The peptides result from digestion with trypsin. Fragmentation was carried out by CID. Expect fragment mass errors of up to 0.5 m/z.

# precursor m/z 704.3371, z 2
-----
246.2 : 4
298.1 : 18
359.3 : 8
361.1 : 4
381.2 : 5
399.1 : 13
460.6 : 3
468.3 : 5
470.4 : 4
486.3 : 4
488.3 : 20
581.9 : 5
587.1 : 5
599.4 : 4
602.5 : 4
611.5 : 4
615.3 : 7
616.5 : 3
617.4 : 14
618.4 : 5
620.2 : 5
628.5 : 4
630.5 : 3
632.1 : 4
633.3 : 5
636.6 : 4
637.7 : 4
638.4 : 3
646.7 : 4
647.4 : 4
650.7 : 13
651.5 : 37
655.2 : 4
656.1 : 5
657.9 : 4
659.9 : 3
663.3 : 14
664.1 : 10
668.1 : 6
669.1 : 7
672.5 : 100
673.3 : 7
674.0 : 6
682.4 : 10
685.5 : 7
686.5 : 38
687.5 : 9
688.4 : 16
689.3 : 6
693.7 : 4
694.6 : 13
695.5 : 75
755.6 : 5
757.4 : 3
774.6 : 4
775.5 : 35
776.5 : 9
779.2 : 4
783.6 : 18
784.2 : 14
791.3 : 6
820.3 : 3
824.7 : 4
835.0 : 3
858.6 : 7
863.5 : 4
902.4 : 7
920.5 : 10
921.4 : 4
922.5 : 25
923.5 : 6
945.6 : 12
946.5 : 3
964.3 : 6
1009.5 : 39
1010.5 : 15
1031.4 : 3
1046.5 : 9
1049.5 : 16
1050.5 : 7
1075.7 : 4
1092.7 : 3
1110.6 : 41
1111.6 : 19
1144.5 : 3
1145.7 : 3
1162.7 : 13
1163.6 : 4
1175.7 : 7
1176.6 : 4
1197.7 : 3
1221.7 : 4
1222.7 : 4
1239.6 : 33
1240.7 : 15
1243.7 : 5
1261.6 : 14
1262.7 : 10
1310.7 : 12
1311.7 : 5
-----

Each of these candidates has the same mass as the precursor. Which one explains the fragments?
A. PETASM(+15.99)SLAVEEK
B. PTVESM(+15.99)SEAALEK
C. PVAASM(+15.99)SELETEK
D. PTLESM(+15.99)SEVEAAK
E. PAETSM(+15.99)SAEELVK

The answer is E, PAETSM(+15.99)SAEELVK.

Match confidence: 99%
Fragment assignments:
mz,ion
695.5,prec-H2O++
1110.6,y10
1009.5,y9
775.5,y7
1239.6,y11
922.5,y8
488.3,y4
1111.6,y10 13C
298.1,b3
688.4,y6
1049.5,b10
1240.7,y11 13C
1010.5,y9 13C
617.4,y5
1261.6,b12
1162.7,b11
399.1,b4
1310.7,y12
1262.7,b12 13C
920.5,b9
776.5,y7 13C
359.3,y3
902.4,b9-H2O
615.3,b6-H2O
1050.5,b10 13C
923.5,y8 13C
791.3,b8
689.3,y6 13C
1243.7,b12-H2O
468.3,b5-H2O
633.3,b6
1311.7,y12 13C
381.2,b4-H2O
618.4,y5 13C
486.3,b5
1163.6,b11 13C
470.4,y4-H2O
1221.7,y11-H2O
246.2,y2
599.4,y5-H2O
921.4,b9 13C
757.4,y7-H2O
1031.4,b10-H2O
616.5,b6-H2O 13C
1144.5,b11-H2O